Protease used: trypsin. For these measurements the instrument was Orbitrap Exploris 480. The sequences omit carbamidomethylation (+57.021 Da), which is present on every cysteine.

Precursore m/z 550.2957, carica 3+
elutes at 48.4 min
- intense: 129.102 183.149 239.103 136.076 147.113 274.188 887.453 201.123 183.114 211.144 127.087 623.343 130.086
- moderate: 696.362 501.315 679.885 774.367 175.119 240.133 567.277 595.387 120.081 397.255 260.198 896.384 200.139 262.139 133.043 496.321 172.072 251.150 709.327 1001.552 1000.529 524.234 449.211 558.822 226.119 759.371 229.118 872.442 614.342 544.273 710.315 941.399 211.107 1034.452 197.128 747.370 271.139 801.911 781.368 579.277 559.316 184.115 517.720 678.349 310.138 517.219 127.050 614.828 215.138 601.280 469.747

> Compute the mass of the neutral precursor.
In daltons, 1647.865, from (m/z − 1.00728) × 3.

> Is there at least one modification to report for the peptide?
No modifications to list.

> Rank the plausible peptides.
KEPPDVDCLVVHLK
Probability correct: 99%

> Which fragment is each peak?
y1 = 147.113, y2 = 260.198, y3 = 397.255, y4 = 496.321, y5 = 595.387, y12++ = 696.362, b5 = 567.277, b7 = 781.368, b8 = 941.399, y1-H2O = 129.102, y1-NH3 = 130.086, b2-H2O = 240.133, Imm-C(cam) = 133.043

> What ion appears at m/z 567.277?
The annotation at m/z 567.277 is b5, which stands for the first 5 residues (KEPPD), charge 1+.

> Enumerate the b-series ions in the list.
b5, b7 and b8.

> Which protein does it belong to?
Fibronectin type-III domain-containing protein (LOC127363400, A0A8P4KS62), residues 20 to 33 (not unique: other genes encoding it, 1).

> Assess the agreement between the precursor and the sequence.
The deviation from the calculated m/z of 550.2958 is -0.1 ppm.